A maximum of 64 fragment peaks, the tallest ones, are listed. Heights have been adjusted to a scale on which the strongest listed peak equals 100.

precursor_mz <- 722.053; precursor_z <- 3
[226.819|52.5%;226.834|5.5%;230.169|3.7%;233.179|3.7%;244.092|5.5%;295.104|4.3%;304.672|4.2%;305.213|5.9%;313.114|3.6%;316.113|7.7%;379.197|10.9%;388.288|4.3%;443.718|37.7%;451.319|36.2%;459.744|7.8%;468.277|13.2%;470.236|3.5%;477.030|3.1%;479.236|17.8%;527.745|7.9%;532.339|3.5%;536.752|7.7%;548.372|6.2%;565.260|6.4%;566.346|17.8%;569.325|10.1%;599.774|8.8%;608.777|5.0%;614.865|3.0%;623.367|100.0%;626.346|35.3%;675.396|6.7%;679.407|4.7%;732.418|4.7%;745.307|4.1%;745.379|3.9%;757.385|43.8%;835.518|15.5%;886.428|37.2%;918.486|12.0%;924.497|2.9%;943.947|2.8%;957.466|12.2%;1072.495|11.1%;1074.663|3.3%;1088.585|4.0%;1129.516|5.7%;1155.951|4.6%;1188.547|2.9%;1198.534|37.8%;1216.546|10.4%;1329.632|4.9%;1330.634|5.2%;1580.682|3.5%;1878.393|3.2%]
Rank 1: [TMTpro]-YTGMEADGSLLVGDK[TMTpro]
Estimated probability: 0.99
Modifications: a TMTpro tag on the N-terminus and a TMTpro tag on K15; Chemical formula: C82[13C]14H156N18[15N]4O31S; Share of listed intensity explained: 61%; Cleavages seen: 13 of 14; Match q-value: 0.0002; Source protein: Biotin--synthetase (birA, Q6MJL2); Species: Bdellovibrio bacteriovorus
Peak annotations: ADG internal 244.092, tag ion 305.213, EAD internal 316.113, y1 451.319, b1 468.277, y2 566.346, b2 569.325, y3 623.367, b3 626.346, b4 757.385, y5 835.518, b5 886.428, b6 957.466, b7 1072.495, b8 1129.516, a9 1188.547, b9-H2O 1198.534, b9 1216.546, b10 1329.632, b10 isotope 1330.634

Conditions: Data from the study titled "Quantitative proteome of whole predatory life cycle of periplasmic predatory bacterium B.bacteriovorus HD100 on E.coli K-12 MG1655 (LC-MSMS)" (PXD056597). This sample is of Bdellovibrio bacteriovorus HD100 origin. Sample conditions: strain: HD100 and K-12 MG1655; material: cell pellet; genotype: wild type; medium: Ca/HEPES buffer. The protein sample was treated with trypsin for digestion. Spectra from Orbitrap Fusion Lumos.